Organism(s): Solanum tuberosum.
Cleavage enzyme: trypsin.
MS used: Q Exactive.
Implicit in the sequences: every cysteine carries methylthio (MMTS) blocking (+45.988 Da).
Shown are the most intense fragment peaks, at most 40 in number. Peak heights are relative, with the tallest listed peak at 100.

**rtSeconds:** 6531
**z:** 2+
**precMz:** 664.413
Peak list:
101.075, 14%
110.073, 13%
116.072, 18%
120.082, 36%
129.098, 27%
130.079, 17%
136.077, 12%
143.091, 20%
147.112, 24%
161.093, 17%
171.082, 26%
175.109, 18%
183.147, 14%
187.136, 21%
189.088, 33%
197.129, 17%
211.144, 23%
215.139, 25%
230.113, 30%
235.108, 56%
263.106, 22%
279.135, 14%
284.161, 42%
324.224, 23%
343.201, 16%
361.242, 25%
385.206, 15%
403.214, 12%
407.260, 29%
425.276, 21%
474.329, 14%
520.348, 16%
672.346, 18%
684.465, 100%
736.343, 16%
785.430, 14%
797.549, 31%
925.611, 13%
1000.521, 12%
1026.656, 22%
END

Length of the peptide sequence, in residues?
It has 12 residues.

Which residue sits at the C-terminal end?
Lysine [K].

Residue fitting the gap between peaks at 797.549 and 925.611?
Difference 128.062, in line with glutamine (Q) (residue mass 128.059).

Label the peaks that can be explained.
147.112 (y1), 161.093 (a2), 189.088 (b2), 284.161 (b3-H2O), 361.242 (y3), 385.206 (b4-H2O), 403.214 (b4), 425.276 (internal-PLLT), 474.329 (y4), 684.465 (y6), 797.549 (y7), 925.611 (y8), 1026.656 (y9)

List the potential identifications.
- STLTQIPLLTIK [confident, 99%]

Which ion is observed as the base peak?
Peak m/z 684.465 -> y6: the last 6 residues (PLLTIK), charge 1+.

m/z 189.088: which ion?
It is b2 at m/z 189.088: the first 2 residues (ST), charge 1+.

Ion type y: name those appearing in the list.
y1, y3, y4, y6, y7, y8 and y9.